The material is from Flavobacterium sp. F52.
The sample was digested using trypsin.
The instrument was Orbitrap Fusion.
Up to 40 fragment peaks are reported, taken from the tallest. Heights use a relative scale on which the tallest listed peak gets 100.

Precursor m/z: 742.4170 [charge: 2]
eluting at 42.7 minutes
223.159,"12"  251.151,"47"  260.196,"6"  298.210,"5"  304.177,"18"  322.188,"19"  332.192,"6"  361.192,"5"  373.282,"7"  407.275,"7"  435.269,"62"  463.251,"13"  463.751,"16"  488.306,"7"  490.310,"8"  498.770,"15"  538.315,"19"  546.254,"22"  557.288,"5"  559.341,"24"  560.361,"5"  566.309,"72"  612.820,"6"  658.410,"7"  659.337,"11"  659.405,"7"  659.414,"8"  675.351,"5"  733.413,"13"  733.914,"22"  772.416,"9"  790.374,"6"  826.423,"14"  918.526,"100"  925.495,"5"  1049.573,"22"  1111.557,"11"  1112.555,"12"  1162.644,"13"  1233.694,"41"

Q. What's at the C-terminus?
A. Residue: lysine (K).

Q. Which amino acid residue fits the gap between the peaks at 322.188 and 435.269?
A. The gap is 113.081, which matches leucine or isoleucine (L/I), residue mass 113.084.

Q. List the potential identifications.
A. HLALMPYVADLLK, probability 99%

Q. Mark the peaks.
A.
y8 918.526
b5 566.309
b4 435.269
b2 251.151
y11 1233.694
y5 559.341
y9 1049.573
internal PYVAD 546.254
precursor-NH3++ 733.914
a5 538.315
b3 322.188
b3-H2O 304.177
b9++ 498.770
b7 826.423
y10 1162.644
precursor-H2O++ 733.413
b8++ 463.251
a2 223.159
b10 isotope 1112.555
b10 1111.557
internal PYVADL 659.337
y6 658.410
y4 488.306
a4 407.275
y3 373.282
b11++ 612.820
y2 260.196
b6++ 332.192
internal LAL 298.210
b8 925.495

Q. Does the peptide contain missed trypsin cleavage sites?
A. There are none.

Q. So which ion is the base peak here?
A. Identity of m/z 918.526: y8 - the last 8 residues (PYVADLLK), charge 1+.